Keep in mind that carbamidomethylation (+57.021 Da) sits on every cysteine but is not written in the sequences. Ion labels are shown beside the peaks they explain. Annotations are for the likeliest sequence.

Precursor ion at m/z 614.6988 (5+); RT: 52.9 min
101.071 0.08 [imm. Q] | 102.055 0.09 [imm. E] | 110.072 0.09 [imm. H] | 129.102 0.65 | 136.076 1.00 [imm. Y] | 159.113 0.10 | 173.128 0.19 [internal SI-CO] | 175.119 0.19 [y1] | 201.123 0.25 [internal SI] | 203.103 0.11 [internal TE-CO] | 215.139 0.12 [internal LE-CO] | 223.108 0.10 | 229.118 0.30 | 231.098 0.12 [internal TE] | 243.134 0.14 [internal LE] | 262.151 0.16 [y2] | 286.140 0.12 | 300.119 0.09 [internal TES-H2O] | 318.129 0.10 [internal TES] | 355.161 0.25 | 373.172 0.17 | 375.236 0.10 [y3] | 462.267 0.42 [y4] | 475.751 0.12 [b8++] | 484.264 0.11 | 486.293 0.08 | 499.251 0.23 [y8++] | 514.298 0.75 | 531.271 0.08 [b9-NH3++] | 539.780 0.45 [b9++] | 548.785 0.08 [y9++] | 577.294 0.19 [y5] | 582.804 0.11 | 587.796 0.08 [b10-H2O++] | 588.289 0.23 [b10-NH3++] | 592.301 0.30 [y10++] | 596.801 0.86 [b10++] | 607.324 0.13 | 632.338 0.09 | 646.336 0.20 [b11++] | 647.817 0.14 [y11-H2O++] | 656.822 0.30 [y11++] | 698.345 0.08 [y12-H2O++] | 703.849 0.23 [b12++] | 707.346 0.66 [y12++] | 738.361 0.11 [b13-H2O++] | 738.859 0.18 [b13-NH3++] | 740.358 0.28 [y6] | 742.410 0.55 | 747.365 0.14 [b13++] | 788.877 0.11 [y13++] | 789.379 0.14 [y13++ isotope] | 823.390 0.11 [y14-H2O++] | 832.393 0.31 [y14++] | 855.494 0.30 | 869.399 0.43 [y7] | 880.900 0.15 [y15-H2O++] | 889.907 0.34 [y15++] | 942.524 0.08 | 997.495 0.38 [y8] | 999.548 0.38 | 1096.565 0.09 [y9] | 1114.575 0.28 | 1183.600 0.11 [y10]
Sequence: KLLEAHEEQNVDSYTESVKEYDSISR
P(correct): 0.99
Not ruled out: n/a
Molecular formula: C131H205N35O50; Calculated mass: 3068.4575 Da; Explained intensity: 70%

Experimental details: Sample source (organism): Homo sapiens. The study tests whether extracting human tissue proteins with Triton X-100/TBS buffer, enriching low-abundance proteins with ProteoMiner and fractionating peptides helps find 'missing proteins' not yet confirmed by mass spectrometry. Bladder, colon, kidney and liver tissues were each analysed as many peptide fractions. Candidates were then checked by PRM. The sample: material: bladder tissue; method: LC-MS/MS, Q Exactive HF. Digestion protease: trypsin. Fragmentation by HCD.